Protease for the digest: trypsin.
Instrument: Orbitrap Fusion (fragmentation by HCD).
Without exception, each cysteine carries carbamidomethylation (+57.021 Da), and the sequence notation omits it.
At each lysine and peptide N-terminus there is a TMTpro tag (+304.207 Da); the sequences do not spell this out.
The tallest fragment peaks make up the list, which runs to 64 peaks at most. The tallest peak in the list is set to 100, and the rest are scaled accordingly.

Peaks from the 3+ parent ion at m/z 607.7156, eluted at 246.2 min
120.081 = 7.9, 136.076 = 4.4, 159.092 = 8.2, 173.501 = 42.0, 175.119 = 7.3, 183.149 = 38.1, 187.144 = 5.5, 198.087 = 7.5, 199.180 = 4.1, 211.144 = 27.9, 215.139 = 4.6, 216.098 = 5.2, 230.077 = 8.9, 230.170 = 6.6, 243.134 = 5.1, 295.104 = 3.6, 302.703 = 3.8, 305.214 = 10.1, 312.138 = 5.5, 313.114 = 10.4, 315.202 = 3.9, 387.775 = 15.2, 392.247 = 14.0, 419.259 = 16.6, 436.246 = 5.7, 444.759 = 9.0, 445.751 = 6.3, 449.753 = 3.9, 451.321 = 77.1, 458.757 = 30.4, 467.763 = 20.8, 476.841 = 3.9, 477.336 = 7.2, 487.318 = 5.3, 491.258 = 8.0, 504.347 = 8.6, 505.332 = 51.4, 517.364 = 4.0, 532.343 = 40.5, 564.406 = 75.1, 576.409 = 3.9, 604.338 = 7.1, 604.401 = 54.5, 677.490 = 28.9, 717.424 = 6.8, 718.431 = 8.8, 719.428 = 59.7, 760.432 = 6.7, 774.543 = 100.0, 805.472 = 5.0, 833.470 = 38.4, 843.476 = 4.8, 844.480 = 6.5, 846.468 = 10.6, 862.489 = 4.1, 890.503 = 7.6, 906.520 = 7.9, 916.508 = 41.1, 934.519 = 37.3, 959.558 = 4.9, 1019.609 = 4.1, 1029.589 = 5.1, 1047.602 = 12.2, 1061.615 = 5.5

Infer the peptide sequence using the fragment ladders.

The 3+ precursor at m/z 607.7156 corresponds to a neutral mass of 1820.125 Da.

y-ion series, C-terminus onward, starting at 19.018 (water plus a proton):
y1 451.321: +432.303 = K(+304.21)
y2 564.406: +113.085 = L/I
y3 677.490: +113.084 = L/I
y4 774.543: +97.053 = P
Delta (MH+ - last y): 1046.59 = a gap of unknown composition

b ions in order from the N-terminus, measured from a proton (1.007):
b1 392.247: +391.240 = S with the terminal +304.21
b2 505.332: +113.085 = L/I
b3 604.401: +99.069 = V
b4 719.428: +115.027 = D
b5 833.470: +114.042 = N
b6 934.519: +101.049 = T
b7 1047.602: +113.083 = L/I

The assignment is SLVDNTLPLLK, and calculation gives its mass as 1820.127 Da. Telling L from I takes more than these masses.

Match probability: 0.99
Peaks accounted for:
183.149 int. LP-CO
187.144 int. TL-CO
198.087 int. NT-H2O
211.144 int. LP
215.139 int. TL
216.098 int. NT
230.077 int. DN
305.214 cleaved tag
387.775 y4 2+
392.247 b1
451.321 y1
477.336 a2
487.318 b2-H2O
505.332 b2
564.406 y2
576.409 a3
604.401 b3
677.490 y3
719.428 b4
774.543 y4
805.472 a5
833.470 b5
906.520 a6
916.508 b6-H2O
934.519 b6
1019.609 a7
1029.589 b7-H2O
1047.602 b7
Probable co-eluting peptide: NIPMTLELLQSTR, charge 3, m/z 607.35; its peaks: y1 175.119, y4 491.258, b2 532.343, y5 604.338, y6 717.424, b4 760.432, y7 846.468, y8 959.558